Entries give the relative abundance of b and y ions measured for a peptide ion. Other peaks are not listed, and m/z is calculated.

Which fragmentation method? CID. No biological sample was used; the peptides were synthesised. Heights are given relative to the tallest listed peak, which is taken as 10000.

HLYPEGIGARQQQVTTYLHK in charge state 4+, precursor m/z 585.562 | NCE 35
> 187.4445|40 y4(3+)
> 199.1315|87 y3(2+)
> 221.1271|9 y5(3+)
> 251.1503|783 b2
> 256.1368|207 b4(2+)
> 280.6632|93 y4(2+)
> 284.1717|293 y2
> 320.6581|479 b5(2+)
> 330.5187|45 y8(3+)
> 331.1870|159 y5(2+)
> 349.1689|685 b6(2+)
> 373.2049|69 y9(3+)
> 381.7109|952 y6(2+)
> 397.2558|530 y3
> 405.7109|607 b7(2+)
> 408.2158|52 b11(3+)
> 414.2136|1542 b3
> 431.2451|358 y7(2+)
> 434.2216|480 b8(2+)
> 450.9019|859 b12(3+)
> 467.9247|129 y11(3+)
> 491.6038|265 y12(3+)
> 493.5881|2761 b13(3+)
> 510.6110|1335 y13(3+)
> 526.6110|754 b14(3+)
> 547.7907|349 b10(2+)
> 548.3057|1199 y14(3+)
> 559.3036|398 y9(2+)
> 560.2935|2778 b15(3+)
> 560.3191|2778 y4
> 567.3128|2183 y15(3+)
> 593.9761|65 b16(3+)
> 610.3270|99 y16(3+)
> 611.8200|308 b11(2+)
> 623.3329|75 y10(2+)
> 640.3090|1181 b5
> 642.6779|1564 y17(3+)
> 648.3305|85 b17(3+)
> 661.3668|1716 y5
> 675.8493|2600 b12(2+)
> 686.0252|151 b18(3+)
> 697.0323|8228 y18(3+)
> 697.3304|8228 b6
> 701.3835|648 y11(2+)
> 731.7115|1141 b19(3+)
> 734.7271|660 y19(3+)
> 736.9020|1064 y12(2+)
> 739.8786|5830 b13(2+)
> 762.4145|4980 y6
> 765.4128|10000 y13(2+)
> 789.4128|2152 b14(2+)
> 810.4145|862 b7
> 821.9548|301 y14(2+)
> 839.9366|273 b15(2+)
> 850.4656|1337 y15(2+)
> 861.4828|1299 y7
> 867.4359|134 b8
> 890.4604|168 b16(2+)
> 914.9869|144 y16(2+)
> 938.4730|55 b9
> 971.9921|94 b17(2+)
> 989.5414|119 y8
> 1028.5342|189 b18(2+)
> 1045.0449|5 y18(2+)
> 1094.5741|5 b10
> 1101.5869|22 y19(2+)
> 1117.6000|16 y9
> 1529.8184|7 y13

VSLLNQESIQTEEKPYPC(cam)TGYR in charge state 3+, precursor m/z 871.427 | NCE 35
> 300.1918|238 b3
> 338.1823|73 y2
> 377.1711|1735 y6(2+)
> 395.2037|437 y3
> 413.2758|497 b4
> 496.2514|411 y4
> 507.2291|244 y8(2+)
> 527.3188|437 b5
> 571.2766|1365 y9(2+)
> 635.7979|385 y10(2+)
> 655.3774|314 b6
> 656.2820|229 y5
> 700.3192|535 y11(2+)
> 750.8430|2227 y12(2+)
> 753.3348|1316 y6
> 784.4199|661 b7
> 800.4149|352 b14(2+)
> 814.8723|2054 y13(2+)
> 848.9412|1248 b15(2+)
> 914.9304|6572 y15(2+)
> 916.3982|510 y7
> 930.4729|338 b16(2+)
> 979.4517|6763 y16(2+)
> 984.5360|237 b9
> 1013.4509|2124 y8
> 1043.4810|4109 y17(2+)
> 1100.5024|10000 y18(2+)
> 1109.5385|540 b19(2+)
> 1112.5946|219 b10
> 1141.5459|293 y9
> 1157.0444|4556 y19(2+)
> 1213.5864|2423 y20(2+)
> 1213.6423|2423 b11
> 1257.1025|477 y21(2+)
> 1270.5885|80 y10
> 1342.6849|92 b12
> 1471.7275|405 b13
> 1500.6787|83 y12
> 1599.8224|138 b14
> 1859.9385|167 b16

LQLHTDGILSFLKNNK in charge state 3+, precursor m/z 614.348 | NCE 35
> 188.1030|6 y3(2+)
> 242.1499|1345 b2
> 252.1505|71 y4(2+)
> 261.1557|254 y2
> 297.1739|19 b5(2+)
> 308.6925|116 y5(2+)
> 355.2340|504 b3
> 375.1987|486 y3
> 382.2267|328 y6(2+)
> 383.1981|87 b7(2+)
> 425.7427|1004 y7(2+)
> 439.7402|86 b8(2+)
> 482.2847|1024 y8(2+)
> 492.2929|462 b4
> 496.2822|635 b9(2+)
> 503.2936|748 y4
> 539.7982|245 b10(2+)
> 567.3375|794 y10(2+)
> 593.3406|595 b5
> 616.3777|18 y5
> 624.8510|324 y11(2+)
> 669.8745|96 b12(2+)
> 675.3748|2211 y12(2+)
> 708.3675|365 b6
> 743.9042|4795 y13(2+)
> 763.4461|778 y6
> 765.3890|541 b7
> 800.4463|10000 y14(2+)
> 847.9648|791 b15(2+)
> 850.4781|1536 y7
> 878.4730|1550 b8
> 963.5622|341 y8
> 991.5571|498 b9
> 1076.6462|31 y9
> 1078.5891|194 b10
> 1133.6677|138 y10
> 1225.6576|92 b11
> 1248.6947|70 y11
> 1338.7416|134 b12
> 1349.7423|63 y12
> 1466.8365|4 b13

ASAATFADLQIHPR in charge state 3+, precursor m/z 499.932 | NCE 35
> 159.0764|392 b2
> 175.1190|457 y1
> 205.1190|37 y3(2+)
> 230.1135|878 b3
> 261.6610|59 y4(2+)
> 272.1717|306 y2
> 301.1506|659 b4
> 325.6903|121 y5(2+)
> 382.2323|719 y6(2+)
> 402.1983|490 b5
> 409.2306|283 y3
> 439.7458|403 y7(2+)
> 475.2643|1644 y8(2+)
> 522.3147|210 y4
> 548.7985|2351 y9(2+)
> 549.2667|2498 b6
> 599.3224|3628 y10(2+)
> 620.3038|286 b7
> 634.8409|4653 y11(2+)
> 650.3733|312 y5
> 662.3383|689 b13(2+)
> 670.3595|10000 y12(2+)
> 713.8755|1550 y13(2+)
> 735.3308|79 b8
> 763.4573|71 y6
> 848.4149|13 b9
> 878.4843|16 y7
> 949.5214|31 y8
> 976.4734|18 b10
> 1089.5575|3 b11
> 1096.5898|8 y9

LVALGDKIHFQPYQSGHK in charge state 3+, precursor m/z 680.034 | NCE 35
> 213.1598|1868 b2
> 278.6455|75 y5(2+)
> 284.1717|2776 y2
> 284.1969|2776 b3
> 341.1932|190 y3
> 349.2158|146 b7(2+)
> 360.1772|107 y6(2+)
> 397.2809|967 b4
> 405.7578|125 b8(2+)
> 408.7036|904 y7(2+)
> 428.2252|445 y4
> 454.3024|427 b5
> 472.7329|202 y8(2+)
> 474.2873|1520 b9(2+)
> 546.2671|708 y9(2+)
> 547.8215|1511 b10(2+)
> 556.2838|884 y5
> 569.3293|646 b6
> 611.8508|6528 b11(2+)
> 614.7965|394 y10(2+)
> 660.3771|1189 b12(2+)
> 671.3386|3634 y11(2+)
> 697.4243|335 b7
> 719.3471|299 y6
> 735.3860|3594 y12(2+)
> 741.9088|83 b13(2+)
> 792.8995|1413 y13(2+)
> 810.5084|851 b8
> 816.3999|10000 y7
> 849.4541|757 b15(2+)
> 877.9523|8538 y15(2+)
> 877.9648|8538 b16(2+)
> 944.4584|713 y8
> 947.5673|2830 b9
> 1091.5269|1088 y9
> 1094.6357|474 b10
> 1222.6942|307 b11
> 1228.5858|416 y10
> 1341.6698|62 y11

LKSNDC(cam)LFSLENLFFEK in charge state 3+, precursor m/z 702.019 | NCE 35
> 212.1155|24 y3(2+)
> 222.1343|72 b4(2+)
> 242.1863|449 b2
> 276.1554|800 y2
> 279.6477|81 b5(2+)
> 285.6497|6 y4(2+)
> 329.2183|181 b3
> 342.1918|65 y5(2+)
> 399.2133|282 y6(2+)
> 416.2051|267 b7(2+)
> 423.2238|5581 y3
> 443.2613|306 b4
> 463.7346|395 y7(2+)
> 489.7393|1384 b8(2+)
> 520.2766|1982 y8(2+)
> 533.2553|931 b9(2+)
> 558.2882|823 b5
> 563.7926|2274 y9(2+)
> 570.2922|10000 y4
> 589.7974|1517 b10(2+)
> 637.3268|2354 y10(2+)
> 654.3187|3967 b11(2+)
> 683.3763|2710 y5
> 693.8688|504 y11(2+)
> 711.3401|779 b12(2+)
> 718.3188|1162 b6
> 767.8821|6499 b13(2+)
> 773.8842|144 y12(2+)
> 797.4192|7427 y6
> 831.3976|2981 y13(2+)
> 831.4029|2981 b7
> 841.4163|3687 b14(2+)
> 888.4191|133 y14(2+)
> 914.9506|1575 b15(2+)
> 926.4618|9146 y7
> 931.9351|386 y15(2+)
> 978.4713|2935 b8
> 979.4719|5483 b16(2+)
> 1039.5459|2040 y8
> 1065.5034|1847 b9
> 1126.5779|3411 y9
> 1178.5874|727 b10
> 1273.6464|583 y10
> 1307.6300|255 b11
> 1386.7303|3 y11
> 1421.6730|43 b12
> 1534.7570|4 b13

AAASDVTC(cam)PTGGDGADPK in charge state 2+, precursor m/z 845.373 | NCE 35
> 244.1656|1117 y2
> 301.1506|93 b4
> 359.1925|384 y3
> 409.1880|47 y9(2+)
> 416.1776|450 b5
> 430.2296|106 y4
> 487.2511|1057 y5
> 515.2460|1288 b6
> 537.7297|56 y11(2+)
> 588.2535|238 y12(2+)
> 602.2780|1004 y6
> 616.2937|1237 b7
> 637.7877|113 y13(2+)
> 659.2995|1000 y7
> 695.3012|113 y14(2+)
> 716.3210|1311 y8
> 738.8172|770 y15(2+)
> 774.3358|1038 y16(2+)
> 776.3243|3870 b8
> 817.3687|404 y9
> 873.3771|76 b9
> 914.4214|10000 y10
> 974.4247|643 b10
> 1031.4463|657 b11
> 1074.4520|4836 y11
> 1088.4677|833 b12
> 1175.4998|5425 y12
> 1203.4946|891 b13
> 1260.5161|95 b14
> 1274.5681|1067 y13
> 1331.5532|820 b15
> 1389.5951|555 y14
> 1446.5802|8149 b16
> 1476.6271|108 y15
> 1543.6329|52 b17
> 1547.6642|27 y16

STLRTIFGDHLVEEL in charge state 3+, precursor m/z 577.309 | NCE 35
> 189.0870|37 b2
> 261.1445|292 y2
> 280.1635|24 b5(2+)
> 302.1711|3 b3
> 336.7056|140 b6(2+)
> 370.2029|49 y6(2+)
> 390.1871|729 y3
> 410.2398|110 b7(2+)
> 456.2271|403 y8(2+)
> 458.2722|170 b4
> 489.2555|280 y4
> 496.2640|57 b9(2+)
> 559.3198|1560 b5
> 564.7935|154 b10(2+)
> 586.3033|68 y10(2+)
> 602.3396|41 y5
> 621.3355|234 b11(2+)
> 670.8697|6519 b12(2+)
> 714.8777|114 y12(2+)
> 735.3910|3250 b13(2+)
> 739.3985|217 y6
> 771.4197|349 y13(2+)
> 799.9123|10000 b14(2+)
> 819.4723|43 b7
> 854.4254|143 y7
> 876.4938|32 b8
> 911.4469|184 y8
> 991.5208|13 b9
> 1058.5153|105 y9
> 1241.6637|2 b11

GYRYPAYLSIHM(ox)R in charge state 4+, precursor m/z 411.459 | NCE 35
> 175.1190|534 y1
> 189.1002|43 b3(2+)
> 191.4373|209 y4(3+)
> 220.4480|57 y5(3+)
> 221.0921|235 b2
> 230.1103|188 y3(2+)
> 258.1427|242 y6(3+)
> 270.6319|309 b4(2+)
> 286.6523|149 y4(2+)
> 312.4971|2377 y7(3+)
> 319.1583|2737 b5(2+)
> 322.1544|275 y2
> 330.1683|1531 y5(2+)
> 336.1761|74 y8(3+)
> 354.6768|10000 b6(2+)
> 368.5271|2551 y9(3+)
> 377.1932|1058 b3
> 386.7104|3594 y6(2+)
> 436.2085|1873 b7(2+)
> 441.2278|91 b11(3+)
> 459.2133|933 y3
> 468.2420|8760 y7(2+)
> 490.2396|126 b12(3+)
> 503.7606|3916 y8(2+)
> 529.2697|285 y12(3+)
> 536.2665|156 b9(2+)
> 540.2565|1268 b4
> 552.2869|2522 y9(2+)
> 572.2973|239 y4
> 592.8086|64 b10(2+)
> 633.8186|46 y10(2+)
> 637.3093|83 b5
> 659.3293|696 y5
> 661.3380|87 b11(2+)
> 708.3464|938 b6
> 772.4134|32 y6
> 793.4008|6 y12(2+)
> 871.4097|88 b7
> 935.4767|9 y7
> 1071.5258|5 b9

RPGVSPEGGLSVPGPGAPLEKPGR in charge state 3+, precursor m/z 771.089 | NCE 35
> 229.1477|8 y4(2+)
> 232.1404|9 y2
> 254.1611|79 b2
> 311.1826|23 b3
> 329.1932|507 y3
> 350.2110|10 y6(2+)
> 362.1928|49 b7(2+)
> 390.7036|19 b8(2+)
> 398.7374|399 y7(2+)
> 410.2510|186 b4
> 419.2143|133 b9(2+)
> 434.2560|62 y8(2+)
> 457.2881|508 y4
> 462.7667|43 y9(2+)
> 475.7563|354 b10(2+)
> 497.2831|170 b5
> 511.2931|1763 y10(2+)
> 519.2723|690 b11(2+)
> 539.8038|401 y11(2+)
> 568.8066|533 b12(2+)
> 586.3307|176 y5
> 588.3302|10000 y12(2+)
> 594.3358|30 b6
> 617.3329|132 b13(2+)
> 637.8644|499 y13(2+)
> 645.8437|91 b14(2+)
> 681.3804|172 y14(2+)
> 694.3701|62 b15(2+)
> 699.4148|181 y6
> 722.8808|54 b16(2+)
> 723.3784|318 b7
> 737.9225|146 y15(2+)
> 766.4332|6 y16(2+)
> 780.3999|125 b8
> 794.9439|202 y17(2+)
> 796.4676|2676 y7
> 806.9257|14 b18(2+)
> 837.4213|294 b9
> 859.4652|20 y18(2+)
> 863.4678|79 b19(2+)
> 867.5047|222 y8
> 924.5261|153 y9
> 927.9891|285 b20(2+)
> 950.5054|242 b10
> 951.5076|203 y20(2+)
> 992.0366|236 b21(2+)
> 1001.0418|21 y21(2+)
> 1021.5789|674 y10
> 1029.5526|53 y22(2+)
> 1037.5375|575 b11
> 1040.5629|31 b22(2+)
> 1069.0736|29 b23(2+)
> 1078.0790|118 y23(2+)
> 1078.6003|695 y11
> 1136.6058|5415 b12
> 1175.6531|4629 y12
> 1233.6586|5 b13
> 1274.7216|51 y13
> 1290.6801|271 b14
> 1361.7535|34 y14
> 1444.7543|8 b16
> 1515.7914|162 b17
> 1725.9282|6 b19
> 1854.9708|9 b20

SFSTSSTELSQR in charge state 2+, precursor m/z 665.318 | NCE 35
> 235.1077|1371 b2
> 303.1775|1639 y2
> 322.1397|1359 b3
> 367.1956|54 y6(2+)
> 390.2096|10000 y3
> 423.1874|380 b4
> 454.2276|284 y8(2+)
> 503.2936|4683 y4
> 510.2195|1365 b5
> 548.2675|6172 y10(2+)
> 597.2515|714 b6
> 621.8017|339 y11(2+)
> 632.3362|3567 y5
> 698.2991|349 b7
> 733.3839|4683 y6
> 820.4159|7344 y7
> 827.3417|1439 b8
> 907.4479|5449 y8
> 940.4258|2971 b9
> 1008.4956|2600 y9
> 1027.4579|1362 b10
> 1095.5277|6108 y10
> 1155.5165|1042 b11

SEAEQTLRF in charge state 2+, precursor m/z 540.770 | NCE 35
> 166.0863|528 y1
> 217.0819|2198 b2
> 288.1190|888 b3
> 322.1874|2891 y2
> 332.6925|95 y5(2+)
> 397.2138|57 y6(2+)
> 417.1616|1122 b4
> 432.7323|807 y7(2+)
> 435.2714|1479 y3
> 458.2302|10000 b8(2+)
> 497.2536|73 y8(2+)
> 536.3191|188 y4
> 545.2202|200 b5
> 646.2679|719 b6
> 664.3777|2346 y5
> 759.3519|920 b7
> 793.4203|1494 y6
> 864.4574|4048 y7
> 915.4531|2142 b8
> 993.5000|7 y8

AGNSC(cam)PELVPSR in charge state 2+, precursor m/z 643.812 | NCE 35
> 243.1088|240 b3
> 262.1510|281 y2
> 330.1408|424 b4
> 359.2037|10000 y3
> 399.2294|344 y7(2+)
> 458.2722|2668 y4
> 479.2448|230 y8(2+)
> 490.1714|1378 b5
> 522.7607|151 y9(2+)
> 571.3562|750 y5
> 579.7822|1364 y10(2+)
> 587.2242|426 b6
> 608.2930|717 y11(2+)
> 700.3988|308 y6
> 716.2668|247 b7
> 797.4516|8506 y7
> 829.3509|1060 b8
> 928.4193|6069 b9
> 957.4822|1210 y8
> 1025.4720|522 b10
> 1044.5143|586 y9
> 1112.5040|275 b11
> 1158.5571|224 y10